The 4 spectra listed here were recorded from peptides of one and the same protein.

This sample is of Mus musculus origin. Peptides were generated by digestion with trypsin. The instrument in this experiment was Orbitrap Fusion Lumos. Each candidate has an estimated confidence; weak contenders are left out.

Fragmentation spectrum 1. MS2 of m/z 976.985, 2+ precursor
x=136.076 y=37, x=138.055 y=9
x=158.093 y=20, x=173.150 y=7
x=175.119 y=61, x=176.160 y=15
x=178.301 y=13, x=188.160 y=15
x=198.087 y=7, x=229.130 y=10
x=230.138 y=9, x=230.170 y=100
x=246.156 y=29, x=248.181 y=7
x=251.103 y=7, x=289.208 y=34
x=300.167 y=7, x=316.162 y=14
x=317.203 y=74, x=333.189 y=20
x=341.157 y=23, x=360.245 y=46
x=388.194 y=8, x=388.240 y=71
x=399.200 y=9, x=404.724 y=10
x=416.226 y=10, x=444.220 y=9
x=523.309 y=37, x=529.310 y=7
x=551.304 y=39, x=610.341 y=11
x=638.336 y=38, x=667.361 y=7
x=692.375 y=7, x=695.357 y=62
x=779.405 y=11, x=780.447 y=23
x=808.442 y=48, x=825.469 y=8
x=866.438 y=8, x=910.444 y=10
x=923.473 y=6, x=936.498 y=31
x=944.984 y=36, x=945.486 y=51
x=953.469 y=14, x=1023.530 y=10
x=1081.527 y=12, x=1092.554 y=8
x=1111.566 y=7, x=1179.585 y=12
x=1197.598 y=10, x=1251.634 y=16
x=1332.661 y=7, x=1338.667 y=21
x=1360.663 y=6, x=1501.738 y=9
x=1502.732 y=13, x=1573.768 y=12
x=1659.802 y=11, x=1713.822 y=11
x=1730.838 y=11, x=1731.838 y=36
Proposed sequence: [+229.1629]-SAYSGLQSSSYLM[+15.9949]SAR
Certainty: confident
Peak annotations: 175.119 is y1, 246.156 is y2, 333.189 is y3, 317.203 is b1, 388.240 is b2, 551.304 is b3, 638.336 is b4, 695.357 is b5, 808.442 is b6, 936.498 is b7, 1023.530 is b8, 1197.598 is b10, 1360.663 is b11, 158.093 is y1-NH3, 229.130 is y2-NH3, 316.162 is y3-NH3, 416.226 is y4-CH4SO, 529.310 is y5-CH4SO, 692.375 is y6-CH4SO, 779.405 is y7-CH4SO, 866.438 is y8-CH4SO, 953.469 is y9-CH4SO, 1081.527 is y10-CH4SO, 1251.634 is y12-CH4SO, 1338.667 is y13-CH4SO, 1501.738 is y14-CH4SO, 1092.554 is b9-H2O, 1179.585 is b10-H2O, 289.208 is a1, 360.245 is a2, 523.309 is a3, 610.341 is a4, 667.361 is a5, 780.447 is a6, 1332.661 is a11, 944.984 is precursor-CH4SO^2, 251.103 is YS internal, 136.076 is immonium Y, 230.170 is tag ion, 945.486 is precursor-CH4SO^2+i, 1502.732 is y14-CH4SO+i

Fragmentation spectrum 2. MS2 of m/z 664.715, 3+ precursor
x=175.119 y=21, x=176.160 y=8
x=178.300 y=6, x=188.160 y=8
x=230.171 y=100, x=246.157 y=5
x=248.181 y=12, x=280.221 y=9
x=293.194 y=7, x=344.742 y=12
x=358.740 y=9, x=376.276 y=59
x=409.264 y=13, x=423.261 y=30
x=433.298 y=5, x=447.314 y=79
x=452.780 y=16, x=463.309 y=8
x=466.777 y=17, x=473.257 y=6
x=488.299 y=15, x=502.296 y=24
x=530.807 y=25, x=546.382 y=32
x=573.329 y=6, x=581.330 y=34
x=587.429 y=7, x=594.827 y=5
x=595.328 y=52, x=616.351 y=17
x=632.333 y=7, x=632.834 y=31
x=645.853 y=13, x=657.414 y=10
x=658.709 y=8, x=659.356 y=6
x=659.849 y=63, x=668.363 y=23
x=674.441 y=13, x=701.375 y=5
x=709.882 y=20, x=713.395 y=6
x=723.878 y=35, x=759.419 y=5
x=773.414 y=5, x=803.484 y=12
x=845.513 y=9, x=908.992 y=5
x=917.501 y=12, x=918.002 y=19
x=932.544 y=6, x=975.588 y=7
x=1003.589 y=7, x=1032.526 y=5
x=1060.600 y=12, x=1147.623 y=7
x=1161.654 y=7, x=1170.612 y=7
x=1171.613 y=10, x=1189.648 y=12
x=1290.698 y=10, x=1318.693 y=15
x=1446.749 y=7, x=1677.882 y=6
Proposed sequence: [+229.1629]-K[+229.1629]EESAGEEQVAK[+229.1629]
Certainty: confident
Peak annotations: 376.276 is y1, 447.314 is y2, 546.382 is y3, 674.441 is y4, 803.484 is y5, 1147.623 is y9, 587.429 is b1, 358.740 is b2^2, 845.513 is b3, 423.261 is b3^2, 932.544 is b4, 466.777 is b4^2, 1003.589 is b5, 502.296 is b5^2, 1060.600 is b6, 530.807 is b6^2, 1189.648 is b7, 595.328 is b7^2, 1318.693 is b8, 659.849 is b8^2, 1446.749 is b9, 723.878 is b9^2, 773.414 is b10^2, 657.414 is y4-NH3, 975.588 is a5, 1161.654 is a7, 1290.698 is a8, 658.709 is precursor-H2O^3, 230.171 is tag ion

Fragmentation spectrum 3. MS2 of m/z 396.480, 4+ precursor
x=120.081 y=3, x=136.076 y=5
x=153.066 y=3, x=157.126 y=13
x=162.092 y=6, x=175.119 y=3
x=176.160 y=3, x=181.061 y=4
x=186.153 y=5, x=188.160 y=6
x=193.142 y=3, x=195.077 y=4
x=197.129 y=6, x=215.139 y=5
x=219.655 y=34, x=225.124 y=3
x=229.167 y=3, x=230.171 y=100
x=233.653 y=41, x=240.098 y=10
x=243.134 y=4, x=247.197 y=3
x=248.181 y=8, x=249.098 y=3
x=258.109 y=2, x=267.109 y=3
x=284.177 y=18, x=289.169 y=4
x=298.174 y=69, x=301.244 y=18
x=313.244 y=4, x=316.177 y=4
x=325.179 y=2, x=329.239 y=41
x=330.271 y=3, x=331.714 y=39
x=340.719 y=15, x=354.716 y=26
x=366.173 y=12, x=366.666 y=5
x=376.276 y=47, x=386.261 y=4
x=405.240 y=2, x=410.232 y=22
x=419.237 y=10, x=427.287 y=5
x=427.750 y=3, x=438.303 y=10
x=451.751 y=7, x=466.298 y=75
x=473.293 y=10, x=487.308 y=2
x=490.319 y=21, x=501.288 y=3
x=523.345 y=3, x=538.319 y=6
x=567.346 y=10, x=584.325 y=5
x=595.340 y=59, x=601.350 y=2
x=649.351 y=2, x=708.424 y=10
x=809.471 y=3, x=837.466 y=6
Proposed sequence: [+229.1629]-VHELEQQNK[+229.1629]
Certainty: confident
Peak annotations: 376.276 is y1, 490.319 is y2, 329.239 is b1, 466.298 is b2, 233.653 is b2^2, 595.340 is b3, 298.174 is b3^2, 708.424 is b4, 354.716 is b4^2, 837.466 is b5, 419.237 is b5^2, 473.293 is y2-NH3, 601.350 is y3-NH3, 289.169 is b3-H2O^2, 410.232 is b5-H2O^2, 301.244 is a1, 438.303 is a2, 567.346 is a3, 809.471 is a5, 215.139 is EL-CO internal, 225.124 is EL-H2O internal, 240.098 is EQ-H2O internal, 243.134 is EL internal, 249.098 is HE-H2O internal, 258.109 is EQ internal, 267.109 is HE internal, 230.171 is tag ion

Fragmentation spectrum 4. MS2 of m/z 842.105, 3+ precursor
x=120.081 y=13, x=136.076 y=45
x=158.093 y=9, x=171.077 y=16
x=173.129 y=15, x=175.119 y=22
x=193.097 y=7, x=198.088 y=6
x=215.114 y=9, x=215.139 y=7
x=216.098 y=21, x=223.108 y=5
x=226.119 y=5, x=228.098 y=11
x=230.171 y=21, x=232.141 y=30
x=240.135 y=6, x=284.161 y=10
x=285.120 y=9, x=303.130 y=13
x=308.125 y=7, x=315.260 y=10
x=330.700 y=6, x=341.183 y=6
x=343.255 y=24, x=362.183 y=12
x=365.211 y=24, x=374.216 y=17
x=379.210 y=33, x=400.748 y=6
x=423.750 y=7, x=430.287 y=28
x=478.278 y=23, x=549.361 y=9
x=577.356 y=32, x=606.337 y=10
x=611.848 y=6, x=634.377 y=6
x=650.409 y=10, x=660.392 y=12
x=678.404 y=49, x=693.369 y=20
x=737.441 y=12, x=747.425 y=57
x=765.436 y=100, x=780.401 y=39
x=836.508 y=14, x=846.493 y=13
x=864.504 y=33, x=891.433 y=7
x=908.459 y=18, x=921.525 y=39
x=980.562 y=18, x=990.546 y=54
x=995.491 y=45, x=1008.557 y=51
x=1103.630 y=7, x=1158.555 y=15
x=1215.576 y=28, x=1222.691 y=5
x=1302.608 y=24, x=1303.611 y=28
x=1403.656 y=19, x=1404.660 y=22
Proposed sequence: [+229.1629]-LSFTSVGSITSGYSQSSQVFGR
Certainty: confident
Peak annotations: 175.119 is y1, 232.141 is y2, 379.210 is y3, 478.278 is y4, 606.337 is y5, 693.369 is y6, 780.401 is y7, 908.459 is y8, 995.491 is y9, 1158.555 is y10, 1215.576 is y11, 1302.608 is y12, 1403.656 is y13, 343.255 is b1, 430.287 is b2, 577.356 is b3, 678.404 is b4, 765.436 is b5, 864.504 is b6, 921.525 is b7, 1008.557 is b8, 1222.691 is b10, 158.093 is y1-NH3, 215.114 is y2-NH3, 362.183 is y3-NH3, 891.433 is y8-NH3, 660.392 is b4-H2O, 747.425 is b5-H2O, 846.493 is b6-H2O, 990.546 is b8-H2O, 1103.630 is b9-H2O, 315.260 is a1, 549.361 is a3, 650.409 is a4, 737.441 is a5, 836.508 is a6, 980.562 is a8, 198.088 is SQ-H2O internal, 215.139 is IT internal, 216.098 is SQ internal, 285.120 is SQS-H2O internal, 303.130 is SQS internal, 308.125 is SGY internal, 120.081 is immonium F, 136.076 is immonium Y, 230.171 is tag ion, 1303.611 is y12+i, 1404.660 is y13+i

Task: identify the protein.
Neurofilament light polypeptide (Nefl, P08551).

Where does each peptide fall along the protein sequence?
VHELEQQNK (108-116), LSFTSVGSITSGYSQSSQVFGR (401-422), SAYSGLQSSSYLMSAR (423-438), KEESAGEEQVAK (529-540).

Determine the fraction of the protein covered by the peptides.
The covered part amounts to 59 of 543 residues (11%).